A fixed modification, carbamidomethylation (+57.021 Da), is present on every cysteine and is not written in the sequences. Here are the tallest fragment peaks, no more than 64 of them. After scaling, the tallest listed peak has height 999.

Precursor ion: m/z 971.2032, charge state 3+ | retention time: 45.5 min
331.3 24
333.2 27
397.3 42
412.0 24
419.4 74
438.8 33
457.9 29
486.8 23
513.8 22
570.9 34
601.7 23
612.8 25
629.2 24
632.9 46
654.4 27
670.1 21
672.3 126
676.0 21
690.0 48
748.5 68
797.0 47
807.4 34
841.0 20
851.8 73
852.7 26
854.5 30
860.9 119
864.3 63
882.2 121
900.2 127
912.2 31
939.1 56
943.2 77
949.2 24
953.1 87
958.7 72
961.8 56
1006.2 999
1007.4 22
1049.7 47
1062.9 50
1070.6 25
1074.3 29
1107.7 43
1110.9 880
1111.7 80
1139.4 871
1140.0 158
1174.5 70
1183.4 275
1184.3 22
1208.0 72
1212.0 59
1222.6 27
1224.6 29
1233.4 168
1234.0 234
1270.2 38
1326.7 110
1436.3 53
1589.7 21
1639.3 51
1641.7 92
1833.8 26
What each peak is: 672.3 b7-H2O, 860.9 y24(3+), 900.2 y16-H2O(2+), 1006.2 y18(2+), 1049.7 y9, 1062.9 y19(2+), 1110.9 y20(2+), 1139.4 y21(2+), 1183.4 y22(2+), 1234.0 y23(2+) or b23(2+), 1326.7 b25(2+)
Interpretation: LFALTSGPIPPNPSELLNSNRM(+15.99)TALIK via the M+1 peak [0.45] or LFALTSGPIPPNPSELLN(+0.98)SNRM(+15.99)TALIK [0.20] or LFALTSGPIPPN(+0.98)PSELLNSNRM(+15.99)TALIK [0.20]
Protein match: Tyrosine-protein kinase CpsD (C8U37_102132, A0A2T5IQE0) | Location: 131-157 | Protein's organism: Trichococcus patagoniensis | Neutral mass: 2910.588 Da (M+1 peak)

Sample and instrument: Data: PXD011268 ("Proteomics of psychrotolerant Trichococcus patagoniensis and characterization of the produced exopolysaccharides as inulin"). Species of origin: Trichococcus patagoniensis. The sample: strain: DSM 18806T; material: cells; treatment: growth at 0 °C; extract: French press lysate, in-gel tryptic digest; fraction: gel slice d. Enzymatic digestion was performed using trypsin. Note that the data were acquired on LTQ Orbitrap with CID fragmentation. Fragment masses are of low resolution, good to about 0.5 m/z.